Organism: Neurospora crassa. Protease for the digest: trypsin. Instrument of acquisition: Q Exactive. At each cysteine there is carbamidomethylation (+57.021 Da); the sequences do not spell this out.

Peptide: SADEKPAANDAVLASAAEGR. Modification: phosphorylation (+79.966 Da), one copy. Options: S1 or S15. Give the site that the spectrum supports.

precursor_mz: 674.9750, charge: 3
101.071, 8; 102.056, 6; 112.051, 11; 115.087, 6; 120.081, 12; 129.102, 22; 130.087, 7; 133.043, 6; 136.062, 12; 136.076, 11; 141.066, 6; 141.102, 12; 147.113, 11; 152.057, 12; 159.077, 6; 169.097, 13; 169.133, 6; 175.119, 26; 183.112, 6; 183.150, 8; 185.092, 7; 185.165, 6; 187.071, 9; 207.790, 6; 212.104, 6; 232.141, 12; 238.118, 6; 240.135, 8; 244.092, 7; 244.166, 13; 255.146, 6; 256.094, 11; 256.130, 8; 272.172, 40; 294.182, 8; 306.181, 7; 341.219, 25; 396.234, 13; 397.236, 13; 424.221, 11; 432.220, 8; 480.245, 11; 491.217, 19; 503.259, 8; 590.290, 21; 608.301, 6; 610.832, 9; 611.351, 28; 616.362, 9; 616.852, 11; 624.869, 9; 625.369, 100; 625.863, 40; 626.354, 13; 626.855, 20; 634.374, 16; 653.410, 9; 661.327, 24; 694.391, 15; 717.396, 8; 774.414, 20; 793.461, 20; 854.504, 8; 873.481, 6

S(+79.97)ADEKPAANDAVLASAAEGR, modified at S1. Modification at S1 explains y6 at 590.290, y7 at 661.327 and y8 at 774.414; modification at S15 does not.

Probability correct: 0.99
Fragment annotation:
- y1, 175.12
- y2, 232.14
- y4, 432.22
- y5, 503.26
- y6, 590.29
- y7, 661.33
- y8, 774.41
- y9, 873.48
- b2-98, 141.07
- b3-98, 256.09
- b10-98(2+), 491.22
- imm E, 102.06